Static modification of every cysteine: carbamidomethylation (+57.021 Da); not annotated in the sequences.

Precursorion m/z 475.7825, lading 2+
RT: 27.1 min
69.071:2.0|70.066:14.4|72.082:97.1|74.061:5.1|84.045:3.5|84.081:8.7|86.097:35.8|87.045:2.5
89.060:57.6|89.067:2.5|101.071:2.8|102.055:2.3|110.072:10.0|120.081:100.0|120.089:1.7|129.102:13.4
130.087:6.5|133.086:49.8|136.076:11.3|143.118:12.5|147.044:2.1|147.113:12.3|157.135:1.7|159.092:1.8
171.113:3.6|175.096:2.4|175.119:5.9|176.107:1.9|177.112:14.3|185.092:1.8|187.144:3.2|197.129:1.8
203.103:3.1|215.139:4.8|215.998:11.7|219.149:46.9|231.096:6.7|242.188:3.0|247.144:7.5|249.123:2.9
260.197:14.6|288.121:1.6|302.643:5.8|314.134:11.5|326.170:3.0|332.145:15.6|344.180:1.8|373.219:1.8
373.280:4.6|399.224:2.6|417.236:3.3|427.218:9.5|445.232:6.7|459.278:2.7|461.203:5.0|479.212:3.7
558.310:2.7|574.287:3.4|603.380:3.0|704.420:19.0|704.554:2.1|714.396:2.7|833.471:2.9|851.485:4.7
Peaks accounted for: imm(F) (120.08), imm(V) (72.08), a2 (219.15), imm(L/I) (86.10), y6 (704.42), internal TET (332.15), y2 (260.20), y1-H2O (129.10), y1 (147.11), internal TET-H2O (314.13), imm(K-NH3) (84.08), b2 (247.14), internal TE (231.10), internal TETI (445.23), y1-NH3 (130.09), imm(T) (74.06), internal TI (215.14), y7 (851.49), y3 (373.28), internal FTET (479.21), imm(E-H2O) (84.05), internal TI-CO (187.14), internal TE-CO (203.10), internal ETI-H2O (326.17), y2-H2O (242.19), internal FT (249.12), y7-H2O (833.47), imm(E) (102.06), internal ETI (344.18), internal TI-H2O (197.13)
Match: VFTETIIK
Est. probability: 99%
Modifications: none | Monoisotopic mass: 949.5484 Da | Precursor error: +2.1 ppm | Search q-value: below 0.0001 | From protein: Calpain (EmuJ_000719700, A0A068YBR8) | Position in protein: 544-551 | Species: Echinococcus multilocularis | Residues whose order the peaks leave open: T3-T5

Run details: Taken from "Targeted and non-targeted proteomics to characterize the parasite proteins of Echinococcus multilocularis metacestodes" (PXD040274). The analysed material came from Echinococcus multilocularis. Sample conditions: material: metacestode vesicle tissue; method: nanoLC C18, Q Exactive, data-dependent label-free. The proteins were cleaved with trypsin. Fragmentation | HCD.